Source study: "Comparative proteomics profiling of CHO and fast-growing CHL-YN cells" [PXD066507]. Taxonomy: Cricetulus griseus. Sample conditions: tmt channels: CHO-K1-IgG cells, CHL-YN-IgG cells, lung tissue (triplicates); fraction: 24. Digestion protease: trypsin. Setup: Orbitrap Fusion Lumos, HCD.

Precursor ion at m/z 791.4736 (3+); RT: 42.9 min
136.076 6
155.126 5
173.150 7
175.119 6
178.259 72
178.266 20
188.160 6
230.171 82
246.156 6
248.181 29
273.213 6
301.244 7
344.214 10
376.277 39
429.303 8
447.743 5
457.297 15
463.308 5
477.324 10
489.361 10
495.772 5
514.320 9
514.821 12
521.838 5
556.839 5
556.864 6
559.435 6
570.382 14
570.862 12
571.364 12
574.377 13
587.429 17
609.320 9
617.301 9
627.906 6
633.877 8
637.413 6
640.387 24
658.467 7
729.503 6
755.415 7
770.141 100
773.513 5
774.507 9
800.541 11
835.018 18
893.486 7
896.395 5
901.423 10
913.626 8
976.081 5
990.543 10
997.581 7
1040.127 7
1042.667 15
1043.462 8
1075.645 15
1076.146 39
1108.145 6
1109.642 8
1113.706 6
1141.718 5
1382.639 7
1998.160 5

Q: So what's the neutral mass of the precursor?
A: With 1.00728 as the proton mass, (m/z − 1.00728) × 3 = 2371.399 Da.

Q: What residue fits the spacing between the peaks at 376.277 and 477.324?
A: The spacing of 101.047 matches threonine (T), whose residue mass is 101.048.

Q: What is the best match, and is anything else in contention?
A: (+229.16)-K(+229.16)AAALEAM(+15.99)K(+229.16)DYTK(+229.16), firm

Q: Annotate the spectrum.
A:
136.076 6 immonium Y
155.126 5 n/a
173.150 7 n/a
175.119 6 n/a
178.259 72 n/a
178.266 20 n/a
188.160 6 n/a
230.171 82 whole tag
246.156 6 n/a
248.181 29 n/a
273.213 6 n/a
301.244 7 n/a
344.214 10 n/a
376.277 39 y1
429.303 8 n/a
447.743 5 n/a
457.297 15 n/a
463.308 5 n/a
477.324 10 y2
489.361 10 n/a
495.772 5 n/a
514.320 9 n/a
514.821 12 n/a
521.838 5 b6++
556.839 5 y5++
556.864 6 n/a
559.435 6 a1
570.382 14 n/a
570.862 12 n/a
571.364 12 n/a
574.377 13 n/a
587.429 17 b1
609.320 9 n/a
617.301 9 n/a
627.906 6 n/a
633.877 8 n/a
637.413 6 n/a
640.387 24 y3
658.467 7 b2
729.503 6 b3
755.415 7 y4
770.141 100 prec-CH4SO+++
773.513 5 n/a
774.507 9 n/a
800.541 11 b4
835.018 18 n/a
893.486 7 n/a
896.395 5 n/a
901.423 10 n/a
913.626 8 b5
976.081 5 n/a
990.543 10 n/a
997.581 7 n/a
1040.127 7 n/a
1042.667 15 b6
1043.462 8 n/a
1075.645 15 n/a
1076.146 39 n/a
1108.145 6 n/a
1109.642 8 n/a
1113.706 6 b7
1141.718 5 n/a
1382.639 7 n/a
1998.160 5 n/a

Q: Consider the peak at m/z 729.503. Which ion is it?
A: Peak m/z 729.503 -> b3: the first 3 residues (KAA), charge 1+.